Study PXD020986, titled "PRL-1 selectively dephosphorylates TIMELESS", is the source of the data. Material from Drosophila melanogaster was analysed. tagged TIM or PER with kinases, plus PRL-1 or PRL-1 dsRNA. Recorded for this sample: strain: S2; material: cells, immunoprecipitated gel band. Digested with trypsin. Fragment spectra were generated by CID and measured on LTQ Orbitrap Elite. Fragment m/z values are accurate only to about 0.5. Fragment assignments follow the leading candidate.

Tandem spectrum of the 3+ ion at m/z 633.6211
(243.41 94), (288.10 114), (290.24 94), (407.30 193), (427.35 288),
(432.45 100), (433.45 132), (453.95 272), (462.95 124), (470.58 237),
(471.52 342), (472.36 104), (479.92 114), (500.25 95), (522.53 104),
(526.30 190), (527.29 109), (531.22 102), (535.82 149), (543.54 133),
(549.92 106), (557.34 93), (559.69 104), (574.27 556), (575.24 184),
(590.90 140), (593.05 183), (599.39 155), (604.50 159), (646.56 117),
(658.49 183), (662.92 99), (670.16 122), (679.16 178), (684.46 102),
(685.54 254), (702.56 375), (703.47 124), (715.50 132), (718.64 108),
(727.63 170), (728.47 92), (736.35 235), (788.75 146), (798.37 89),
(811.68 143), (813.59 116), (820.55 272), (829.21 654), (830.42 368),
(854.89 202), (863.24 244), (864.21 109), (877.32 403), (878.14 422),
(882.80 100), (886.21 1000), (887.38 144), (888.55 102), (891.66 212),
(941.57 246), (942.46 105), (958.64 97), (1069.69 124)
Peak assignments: 243.41 (b2), 290.24 (y2), 427.35 (y3), 471.52 (b8(2+)), 479.92 (y7(2+)), 543.54 (b4), 557.34 (y4-NH3), 574.27 (y4), 575.24 (y4 13C), 593.05 (y9(2+)), 599.39 (b10(2+)), 658.49 (b5), 679.16 (y11(2+)), 684.46 (y5-H2O), 702.56 (y5), 703.47 (y5 13C), 715.50 (b6), 829.21 (y13(2+)), 863.24 (b14(2+)), 886.21 (y14(2+)), 941.57 (b8), 942.46 (b8 13C), 958.64 (y7), 1069.69 (b9)
Top candidate: KNWNDGPEQQQFHDR - high, 99%
Modifications: none
Elemental formula: C81H115N27O27
Calculated monoisotopic mass: 1897.8456 Da
Precursor error: -2.2 ppm
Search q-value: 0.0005
Residues the ladder does not order: W3-N4, P7-E8